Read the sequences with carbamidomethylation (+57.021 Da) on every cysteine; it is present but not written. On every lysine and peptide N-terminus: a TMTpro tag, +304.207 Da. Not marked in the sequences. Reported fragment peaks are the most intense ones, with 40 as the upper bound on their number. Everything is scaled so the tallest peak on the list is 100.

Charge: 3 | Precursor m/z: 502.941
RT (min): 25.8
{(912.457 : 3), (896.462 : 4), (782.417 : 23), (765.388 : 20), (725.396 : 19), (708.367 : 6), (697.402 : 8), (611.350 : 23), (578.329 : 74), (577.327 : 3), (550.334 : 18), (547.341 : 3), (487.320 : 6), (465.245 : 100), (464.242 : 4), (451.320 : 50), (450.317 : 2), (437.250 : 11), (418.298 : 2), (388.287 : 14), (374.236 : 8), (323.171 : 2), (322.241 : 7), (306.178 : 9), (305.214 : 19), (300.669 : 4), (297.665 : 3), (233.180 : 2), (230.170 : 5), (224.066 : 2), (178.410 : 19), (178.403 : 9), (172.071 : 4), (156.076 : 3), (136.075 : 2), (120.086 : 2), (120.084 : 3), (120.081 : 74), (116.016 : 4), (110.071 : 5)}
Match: CLFGNCK
Conf.: very high
Modifications: only the fixed ones
Elemental formula: C53[13C]14H109N13[15N]4O17S2
Matched intensity: 81%
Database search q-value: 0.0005
Protein's organism: Homo sapiens
Observed mass: 1505.801 Da
Residues whose order the peaks leave open: none
Fragment matches: 120.081 imm. F | 172.071 int GN | 297.665 y2-NH3^2+ | 305.214 tag ion | 306.178 y2^2+ | 437.250 a1 | 451.320 y1 | 465.245 b1 | 550.334 a2 | 578.329 b2 | 611.350 y2 | 697.402 a3 | 708.367 y3-NH3 | 725.396 b3 | 765.388 y4-NH3 | 782.417 b4 | 896.462 b5 | 912.457 y5-NH3

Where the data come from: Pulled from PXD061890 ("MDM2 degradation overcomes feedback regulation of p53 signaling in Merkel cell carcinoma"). Sample species: Homo sapiens. The sample was digested using trypsin. Instrument used: Orbitrap Fusion Lumos. Fragmentation used: HCD.